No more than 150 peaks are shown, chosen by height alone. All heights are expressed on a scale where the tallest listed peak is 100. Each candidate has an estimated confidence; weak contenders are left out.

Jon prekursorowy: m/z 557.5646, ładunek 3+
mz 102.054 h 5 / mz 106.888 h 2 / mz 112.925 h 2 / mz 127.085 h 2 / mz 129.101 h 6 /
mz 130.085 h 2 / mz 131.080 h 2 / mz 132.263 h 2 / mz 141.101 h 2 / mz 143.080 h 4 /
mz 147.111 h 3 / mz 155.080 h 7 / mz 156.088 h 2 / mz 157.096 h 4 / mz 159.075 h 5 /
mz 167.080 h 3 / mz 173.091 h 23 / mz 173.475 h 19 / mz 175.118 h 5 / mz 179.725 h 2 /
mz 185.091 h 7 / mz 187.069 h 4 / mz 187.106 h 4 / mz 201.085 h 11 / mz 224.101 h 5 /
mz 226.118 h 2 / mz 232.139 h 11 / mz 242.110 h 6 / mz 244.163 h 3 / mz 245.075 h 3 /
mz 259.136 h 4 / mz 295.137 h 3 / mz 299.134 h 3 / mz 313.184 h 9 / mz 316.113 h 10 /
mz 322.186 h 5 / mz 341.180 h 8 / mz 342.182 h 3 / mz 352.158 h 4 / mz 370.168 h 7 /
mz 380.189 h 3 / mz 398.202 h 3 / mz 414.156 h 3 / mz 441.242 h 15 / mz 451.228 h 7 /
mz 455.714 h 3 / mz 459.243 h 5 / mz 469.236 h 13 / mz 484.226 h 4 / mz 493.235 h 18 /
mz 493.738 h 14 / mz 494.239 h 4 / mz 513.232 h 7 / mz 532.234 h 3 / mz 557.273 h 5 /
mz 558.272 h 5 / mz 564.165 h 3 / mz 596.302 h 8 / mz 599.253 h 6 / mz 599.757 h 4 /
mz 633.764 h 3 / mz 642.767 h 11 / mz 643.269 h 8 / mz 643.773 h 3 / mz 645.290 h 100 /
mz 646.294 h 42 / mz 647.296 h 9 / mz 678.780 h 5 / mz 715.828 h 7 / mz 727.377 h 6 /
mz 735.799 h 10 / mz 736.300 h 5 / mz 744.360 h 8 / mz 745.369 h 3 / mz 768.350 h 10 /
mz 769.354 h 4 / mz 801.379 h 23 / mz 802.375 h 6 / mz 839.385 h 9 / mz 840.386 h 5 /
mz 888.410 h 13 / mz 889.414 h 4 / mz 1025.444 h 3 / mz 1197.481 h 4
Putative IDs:
  AEDASGDDAAGDHHFR: 99%
Precursor error: +0.2 ppm; Intensity explained: 26%; Order not fixed by the main ion series: A1-E2, G6-D7, G11-D12
Assigned peaks:
- 102.05: imm. E
- 173.09: a2
- 175.12: y1
- 201.09: b2
- 316.11: b3
- 322.19: y2
- 455.71: y8^2
- 459.24: y3
- 513.23: y9^2
- 596.30: y4
- 599.25: y11^2
- 599.76: y11^2 13C
- 633.76: y12-H2O^2
- 642.77: y12^2
- 643.27: y12^2 13C
- 643.77: y12^2 13C2
- 735.80: y14^2
- 736.30: y14^2 13C
- 768.35: y6
- 769.35: y6 13C
- 839.39: y7
- 840.39: y7 13C
- 1025.44: y9
- 1197.48: y11

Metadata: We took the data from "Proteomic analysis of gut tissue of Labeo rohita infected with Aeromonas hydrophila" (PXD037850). The sample was taken from Labeo rohita. Sample conditions: material: intestine tissue; treatment: vehicle (PBS injection); time: 48 hours post infection. Digestion protease: trypsin. How were the spectra acquired? On Orbitrap Fusion, using HCD.